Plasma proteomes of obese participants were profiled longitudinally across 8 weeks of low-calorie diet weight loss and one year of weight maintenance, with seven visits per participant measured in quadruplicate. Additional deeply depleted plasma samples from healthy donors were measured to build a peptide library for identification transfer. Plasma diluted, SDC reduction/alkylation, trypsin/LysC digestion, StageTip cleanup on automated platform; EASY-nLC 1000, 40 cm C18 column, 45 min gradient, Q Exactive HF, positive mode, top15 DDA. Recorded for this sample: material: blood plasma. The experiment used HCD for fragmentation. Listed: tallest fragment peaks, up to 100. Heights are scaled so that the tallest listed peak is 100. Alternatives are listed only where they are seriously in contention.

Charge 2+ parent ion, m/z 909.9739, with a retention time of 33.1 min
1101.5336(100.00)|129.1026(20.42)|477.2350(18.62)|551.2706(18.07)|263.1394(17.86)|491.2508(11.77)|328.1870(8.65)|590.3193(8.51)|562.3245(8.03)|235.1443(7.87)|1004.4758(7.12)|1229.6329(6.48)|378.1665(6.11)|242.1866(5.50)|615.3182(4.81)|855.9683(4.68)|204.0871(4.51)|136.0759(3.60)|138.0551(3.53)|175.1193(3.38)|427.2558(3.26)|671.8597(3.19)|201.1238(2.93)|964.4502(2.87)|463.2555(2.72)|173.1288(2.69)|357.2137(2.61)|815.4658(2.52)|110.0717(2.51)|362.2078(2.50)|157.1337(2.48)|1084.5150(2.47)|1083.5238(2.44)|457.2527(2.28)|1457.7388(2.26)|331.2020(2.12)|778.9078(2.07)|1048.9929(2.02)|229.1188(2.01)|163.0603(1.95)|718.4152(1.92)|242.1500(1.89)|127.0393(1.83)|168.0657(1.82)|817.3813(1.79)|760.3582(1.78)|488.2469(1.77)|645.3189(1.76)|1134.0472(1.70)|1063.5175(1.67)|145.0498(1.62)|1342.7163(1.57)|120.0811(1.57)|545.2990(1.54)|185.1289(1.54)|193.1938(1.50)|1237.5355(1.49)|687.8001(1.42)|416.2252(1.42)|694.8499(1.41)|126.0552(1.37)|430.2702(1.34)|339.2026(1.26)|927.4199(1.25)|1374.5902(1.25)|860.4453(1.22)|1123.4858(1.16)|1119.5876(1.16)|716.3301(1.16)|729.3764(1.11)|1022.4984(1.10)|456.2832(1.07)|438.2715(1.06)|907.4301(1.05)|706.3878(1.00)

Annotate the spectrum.
175.1193 (y1+ +R), 488.2469 (y4+ +PSE), 760.3582 (y8+), 907.4301 (y9+ +F), 1004.4758 (y10+ +P), 1101.5336 (y11+ +P), 551.2706 (y11++), 1229.6329 (y12+ +K), 615.3182 (y12++), 1342.7163 (y13+ +L), 671.8597 (y13++), 1457.7388 (y14+ +D), 729.3764 (y14++), 778.9078 (y15++ +V), 860.4453 (y16++ +Y), 263.1394 (b2+ +VY), 362.2078 (b3+ +V), 477.2350 (b4+ +D), 590.3193 (b5+ +L), 718.4152 (b6+ +K), 815.4658 (b7+ +P), 1083.5238 (y11-H2O+), 1084.5150 (y11-NH3+), 235.1443 (a2+), 562.3245 (a5+), 201.1238 (internal DL-CO), 229.1188 (internal DL), 242.1866 (internal LK), 328.1870 (internal VDL), 357.2137 (internal DLK), 378.1665 (internal YVD), 456.2832 (internal VDLK), 491.2508 (internal YVDL), 120.0811 (imm F), 136.0759 (imm Y)

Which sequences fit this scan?
VYVDLKPPFGGSAPSER
Chance of being right: 0.99